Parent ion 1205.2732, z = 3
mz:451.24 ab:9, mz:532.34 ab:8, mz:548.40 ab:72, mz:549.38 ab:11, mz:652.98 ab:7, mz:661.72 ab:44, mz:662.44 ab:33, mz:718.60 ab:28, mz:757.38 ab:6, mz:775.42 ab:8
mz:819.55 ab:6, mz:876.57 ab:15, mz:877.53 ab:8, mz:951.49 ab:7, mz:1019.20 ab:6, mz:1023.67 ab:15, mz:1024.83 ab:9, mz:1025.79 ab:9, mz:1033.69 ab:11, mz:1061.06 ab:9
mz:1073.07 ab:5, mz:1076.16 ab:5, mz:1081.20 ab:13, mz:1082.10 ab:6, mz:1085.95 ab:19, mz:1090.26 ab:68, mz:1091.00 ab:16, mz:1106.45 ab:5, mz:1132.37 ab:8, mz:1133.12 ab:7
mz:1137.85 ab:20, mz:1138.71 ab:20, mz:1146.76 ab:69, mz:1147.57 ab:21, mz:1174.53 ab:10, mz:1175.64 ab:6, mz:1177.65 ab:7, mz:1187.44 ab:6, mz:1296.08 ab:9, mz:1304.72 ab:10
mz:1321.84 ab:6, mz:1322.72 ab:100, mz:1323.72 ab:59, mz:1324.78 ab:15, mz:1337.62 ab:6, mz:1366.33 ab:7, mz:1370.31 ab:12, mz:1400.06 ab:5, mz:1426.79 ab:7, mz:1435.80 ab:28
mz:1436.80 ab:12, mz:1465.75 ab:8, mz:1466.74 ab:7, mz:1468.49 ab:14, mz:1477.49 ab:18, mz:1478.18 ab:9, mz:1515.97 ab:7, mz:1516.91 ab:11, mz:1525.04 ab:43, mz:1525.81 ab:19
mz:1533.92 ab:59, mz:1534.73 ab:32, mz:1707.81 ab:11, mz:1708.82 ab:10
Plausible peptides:
1) VFVHGDDLSGFYQEIDENILPSDFGGTLPK[TMTpro]: 99%
Mods: a TMTpro tag on K30
Chemical formula: C159[13C]7H246N36[15N]2O52
Error: +0.8 ppm
Backbone bonds with an ion: 15 of 29
From protein: Retinaldehyde-binding protein 1 (RLBP1, P12271)
Position in protein: 266-295
Protein's organism: Homo sapiens
Measured neutral mass: 3612.798 Da
Order not fixed by the main ion series: V1-L8, S9-F11, E14-I15, D16-N18, P21-D23
Peak identities: y1 (451.24) | y2 (548.40) | y2 iso1 (549.38) | y3 or y10++ (661.72) | y11++ (718.60) | y12++ (775.42) | y5 (819.55) | y6 (876.57) | y6 iso1 (877.53) | y7 (1023.67) | y7 iso1 (1024.83) | b18++ (1033.69) | b19-H2O++ (1081.20) | b19++ (1090.26) | b20-H2O++ (1137.85) | b20++ (1146.76) | b11 (1174.53) | b11 iso1 (1175.64) | b23++ (1296.08) | y10-H2O (1304.72) | y10 (1322.72) | y10 iso1 (1323.72) | b12 (1337.62) | y22++ (1366.33) | b26++ (1426.79) | y11 (1435.80) | y11 iso1 (1436.80) | b13 (1465.75) | b13 iso1 (1466.74) | b27++ (1477.49) | b28++ (1533.92) | b15 (1707.81) | b15 iso1 (1708.82)

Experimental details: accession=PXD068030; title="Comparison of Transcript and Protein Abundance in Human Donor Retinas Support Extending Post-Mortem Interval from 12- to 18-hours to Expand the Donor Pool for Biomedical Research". Source species: Homo sapiens. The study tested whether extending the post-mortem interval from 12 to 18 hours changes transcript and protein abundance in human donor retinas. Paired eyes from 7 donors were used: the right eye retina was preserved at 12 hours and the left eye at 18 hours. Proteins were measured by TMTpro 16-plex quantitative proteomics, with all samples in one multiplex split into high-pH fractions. Recorded for this sample: material: retina (macular punch inferior to fovea); mixed in multiplex: post-mortem interval 12 h and 18 h, 7 donors; fraction: high pH fraction 26% acetonitrile. The protease here was trypsin. Instrument: Orbitrap Eclipse; fragmentation: CID. The fragment scans are low resolution (about ±0.5 m/z).